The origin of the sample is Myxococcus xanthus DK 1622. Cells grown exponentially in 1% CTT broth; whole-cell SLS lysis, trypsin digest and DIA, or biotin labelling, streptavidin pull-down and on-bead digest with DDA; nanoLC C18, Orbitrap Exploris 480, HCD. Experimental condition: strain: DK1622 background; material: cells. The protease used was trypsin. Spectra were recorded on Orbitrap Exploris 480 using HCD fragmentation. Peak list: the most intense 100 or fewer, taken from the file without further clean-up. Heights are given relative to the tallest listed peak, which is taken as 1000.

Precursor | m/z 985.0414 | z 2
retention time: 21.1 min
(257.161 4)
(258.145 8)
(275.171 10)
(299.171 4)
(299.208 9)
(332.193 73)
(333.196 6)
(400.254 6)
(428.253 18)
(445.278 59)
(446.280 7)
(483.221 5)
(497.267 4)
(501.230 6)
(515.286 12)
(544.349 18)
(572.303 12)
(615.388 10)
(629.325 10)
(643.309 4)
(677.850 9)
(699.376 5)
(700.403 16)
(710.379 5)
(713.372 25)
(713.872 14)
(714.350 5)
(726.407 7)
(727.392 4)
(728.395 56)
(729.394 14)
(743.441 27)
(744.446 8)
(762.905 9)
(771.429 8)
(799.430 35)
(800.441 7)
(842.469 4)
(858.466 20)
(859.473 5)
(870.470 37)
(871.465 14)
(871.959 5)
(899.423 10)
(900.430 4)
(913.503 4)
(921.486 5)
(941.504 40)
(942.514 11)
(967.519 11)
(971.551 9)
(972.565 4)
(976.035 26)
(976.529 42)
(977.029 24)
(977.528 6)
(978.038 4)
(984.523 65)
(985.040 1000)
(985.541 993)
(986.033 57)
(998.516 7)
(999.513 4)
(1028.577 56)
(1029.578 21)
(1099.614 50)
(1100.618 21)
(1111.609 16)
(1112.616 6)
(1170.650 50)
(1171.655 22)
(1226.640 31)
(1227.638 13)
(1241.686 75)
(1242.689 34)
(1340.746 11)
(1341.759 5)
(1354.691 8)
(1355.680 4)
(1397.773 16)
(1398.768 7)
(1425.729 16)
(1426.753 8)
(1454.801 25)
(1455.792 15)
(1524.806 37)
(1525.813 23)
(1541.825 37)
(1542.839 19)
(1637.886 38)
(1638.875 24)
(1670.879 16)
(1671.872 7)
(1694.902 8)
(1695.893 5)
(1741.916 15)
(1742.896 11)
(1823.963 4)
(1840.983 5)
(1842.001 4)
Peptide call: KVAESGGVAAAGLDQAVIGQK - secure
Modifications: none
Backbone bonds with an ion: 19 of 20
Protein match: Efflux transporter, RND family, MFP subunit (MXAN_2968, Q1D846)
Precursor neutral mass: 1968.068 Da
Assigned peaks: 257.16 is y_2-18 | 258.15 is y_2-17 | 275.17 is y_2 | 299.17 is int. QAV | 299.21 is b_3 | 332.19 is y_3 | 333.20 is y_3 iso1 | 400.25 is a_4 | 428.25 is b_4 | 445.28 is y_4 | 446.28 is y_4 iso1 | 497.27 is b_5-18 | 515.29 is b_5 | 544.35 is y_5 | 572.30 is b_6 | 615.39 is y_6 | 629.33 is b_7 | 677.85 is b_15^2+ | 700.40 is a_8 | 710.38 is b_8-18 | 713.37 is b_16^2+ | 713.87 is b_16^2+ iso1 | 726.41 is y_7-17 | 728.40 is b_8 | 729.39 is b_8 iso1 | 743.44 is y_7 | 744.45 is y_7 iso1 | 762.91 is b_17^2+ | 771.43 is y_17^2+ | 799.43 is b_9 | 842.47 is a_10 | 858.47 is y_8 | 859.47 is y_8 iso1 | 870.47 is b_10 | 941.50 is b_11 | 942.51 is b_11 iso1 | 971.55 is y_9 | 976.04 is parent-18^2+ | 976.53 is parent-17^2+ | 977.03 is parent-17^2+ iso1 | 977.53 is parent-17^2+ iso2 | 978.04 is parent-17^2+ iso3 | 985.04 is parent^2+ | 985.54 is parent^2+ iso1 | 998.52 is b_12 | 999.51 is b_12 iso1 | 1028.58 is y_10 | 1029.58 is y_10 iso1 | 1099.61 is y_11 | 1100.62 is y_11 iso1 | 1111.61 is b_13 | 1112.62 is b_13 iso1 | 1170.65 is y_12 | 1171.66 is y_12 iso1 | 1226.64 is b_14 | 1227.64 is b_14 iso1 | 1241.69 is y_13 | 1242.69 is y_13 iso1 | 1340.75 is y_14 | 1341.76 is y_14 iso1 | 1354.69 is b_15 | 1397.77 is y_15 | 1398.77 is y_15 iso1 | 1425.73 is b_16 | 1454.80 is y_16 | 1455.79 is y_16 iso1 | 1524.81 is b_17 | 1525.81 is b_17 iso1 | 1541.83 is y_17 | 1542.84 is y_17 iso1 | 1637.89 is b_18 | 1670.88 is y_18 | 1671.87 is y_18 iso1 | 1694.90 is b_19 | 1695.89 is b_19 iso1 | 1741.92 is y_19 | 1823.96 is y_20-17 | 1840.98 is y_20 | 1842.00 is y_20 iso1